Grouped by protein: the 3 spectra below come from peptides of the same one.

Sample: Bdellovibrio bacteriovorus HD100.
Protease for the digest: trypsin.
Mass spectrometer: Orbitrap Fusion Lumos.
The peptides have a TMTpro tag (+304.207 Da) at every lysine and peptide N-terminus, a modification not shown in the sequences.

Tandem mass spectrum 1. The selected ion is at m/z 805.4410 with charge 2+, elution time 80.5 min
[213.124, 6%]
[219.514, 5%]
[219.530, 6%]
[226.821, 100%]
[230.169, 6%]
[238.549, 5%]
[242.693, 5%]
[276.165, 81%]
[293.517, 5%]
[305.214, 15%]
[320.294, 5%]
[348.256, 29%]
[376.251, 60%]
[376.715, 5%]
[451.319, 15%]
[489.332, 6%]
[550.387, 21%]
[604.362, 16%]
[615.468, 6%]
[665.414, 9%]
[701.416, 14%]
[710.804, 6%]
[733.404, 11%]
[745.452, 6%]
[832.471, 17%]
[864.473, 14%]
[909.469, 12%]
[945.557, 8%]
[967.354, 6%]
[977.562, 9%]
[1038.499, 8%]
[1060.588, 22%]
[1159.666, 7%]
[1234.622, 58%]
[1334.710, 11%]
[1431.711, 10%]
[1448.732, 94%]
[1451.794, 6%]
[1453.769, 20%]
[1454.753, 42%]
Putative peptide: APVEYLLEDTR
Est. probability: 99%
What each peak is:
  276.17 y2
  305.21 whole tag
  348.26 a1
  376.25 b1
  701.42 b4
  864.47 b5
  909.47 y7
  977.56 b6
  1038.50 y8
  1234.62 y10
  1334.71 b9
Further peaks fit a co-eluting peptide: ALDEVLDVK (2+, m/z 805.49): y1 451.32, b2 489.33, y2 550.39, b3 604.36, y3 665.41, b4 733.40, b5 832.47, b6 945.56

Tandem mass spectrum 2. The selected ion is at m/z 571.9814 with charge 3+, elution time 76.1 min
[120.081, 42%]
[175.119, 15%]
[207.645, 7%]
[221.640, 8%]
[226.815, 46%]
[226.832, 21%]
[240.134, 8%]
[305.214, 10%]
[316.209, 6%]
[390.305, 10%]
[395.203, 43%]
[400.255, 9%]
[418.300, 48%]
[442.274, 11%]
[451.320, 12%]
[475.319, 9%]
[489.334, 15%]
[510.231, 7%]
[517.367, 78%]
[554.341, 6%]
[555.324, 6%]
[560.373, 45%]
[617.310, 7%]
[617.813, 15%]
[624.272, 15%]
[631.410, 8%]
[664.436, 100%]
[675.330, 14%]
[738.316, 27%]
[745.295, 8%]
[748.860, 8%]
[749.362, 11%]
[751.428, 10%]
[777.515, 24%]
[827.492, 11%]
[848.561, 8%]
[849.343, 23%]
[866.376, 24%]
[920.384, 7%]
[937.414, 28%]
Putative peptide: LVFLAQNNDGYR
Est. probability: 99%
What each peak is:
  120.08 immonium F
  175.12 y1
  305.21 whole tag
  390.31 a1
  395.20 y3
  418.30 b1
  510.23 y4
  517.37 b2
  624.27 y5
  664.44 b3
  738.32 y6
  777.52 b4
  848.56 b5
  849.34 y7-NH3
  866.38 y7
  920.38 y8-NH3
  937.41 y8

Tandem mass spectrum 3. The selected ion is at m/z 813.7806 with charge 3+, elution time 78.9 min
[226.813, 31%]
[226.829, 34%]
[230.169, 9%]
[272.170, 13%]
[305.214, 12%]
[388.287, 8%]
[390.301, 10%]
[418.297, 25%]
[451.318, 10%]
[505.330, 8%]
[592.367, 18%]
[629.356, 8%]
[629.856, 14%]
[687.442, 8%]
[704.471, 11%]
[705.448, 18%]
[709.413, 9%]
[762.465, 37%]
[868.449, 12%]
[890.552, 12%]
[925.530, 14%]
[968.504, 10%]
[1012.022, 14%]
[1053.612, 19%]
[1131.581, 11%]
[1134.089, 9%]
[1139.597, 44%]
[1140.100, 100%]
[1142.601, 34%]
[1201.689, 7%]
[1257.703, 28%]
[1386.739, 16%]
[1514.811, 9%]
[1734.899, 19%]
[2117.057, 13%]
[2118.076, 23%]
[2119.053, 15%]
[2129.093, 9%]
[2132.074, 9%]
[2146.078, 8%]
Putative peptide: LSSIGYQEGFYWKPR
Est. probability: 99%
What each peak is:
  272.17 y2
  305.21 whole tag
  390.30 a1
  418.30 b1
  505.33 b2
  592.37 b3
  629.36 y7++
  687.44 b4-H2O
  704.47 y3
  705.45 b4
  762.47 b5
  890.55 y4
  925.53 b6
  1053.61 y5
  1257.70 y7
  1386.74 b10
  1514.81 y9
  1734.90 y11

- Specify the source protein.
  DNA polymerase III subunit alpha (dnaE, Q6MLD4).

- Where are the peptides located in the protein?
  LVFLAQNNDGYR (91-102), LSSIGYQEGFYWKPR (107-121), APVEYLLEDTR (666-676).

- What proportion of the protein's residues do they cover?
  Coverage 3% (38/1179 residues).